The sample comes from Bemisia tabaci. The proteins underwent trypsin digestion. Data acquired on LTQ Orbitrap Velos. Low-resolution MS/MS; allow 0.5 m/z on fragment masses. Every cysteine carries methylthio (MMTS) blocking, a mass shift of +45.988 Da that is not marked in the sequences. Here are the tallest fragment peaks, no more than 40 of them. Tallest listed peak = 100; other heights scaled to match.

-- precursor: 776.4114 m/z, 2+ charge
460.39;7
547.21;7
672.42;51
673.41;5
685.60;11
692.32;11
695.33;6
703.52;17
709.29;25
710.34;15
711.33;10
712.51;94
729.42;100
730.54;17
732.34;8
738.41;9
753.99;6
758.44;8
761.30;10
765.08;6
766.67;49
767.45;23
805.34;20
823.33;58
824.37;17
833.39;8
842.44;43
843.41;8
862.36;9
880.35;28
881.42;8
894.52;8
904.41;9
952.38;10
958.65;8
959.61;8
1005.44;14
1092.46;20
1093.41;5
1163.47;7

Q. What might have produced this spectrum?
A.
1) GAPYASYLGPSTLVR | confident, 99%

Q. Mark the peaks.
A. 460.39 (b5); 547.21 (b6); 672.42 (y6); 673.41 (y6 M+1); 692.32 (b7-H2O); 703.52 (y13-H2O++); 712.51 (y13++); 729.42 (y7); 730.54 (y7 M+1); 805.34 (b8-H2O); 823.33 (b8); 824.37 (b8 M+1); 842.44 (y8); 843.41 (y8 M+1); 862.36 (b9-H2O); 880.35 (b9); 881.42 (b9 M+1); 1005.44 (y9); 1092.46 (y10); 1093.41 (y10 M+1); 1163.47 (y11)

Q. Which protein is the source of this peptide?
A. Uncharacterized protein (BEMITA_LOCUS13044, A0A9P0AKI9), residues 17 to 31.

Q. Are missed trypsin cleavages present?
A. Zero.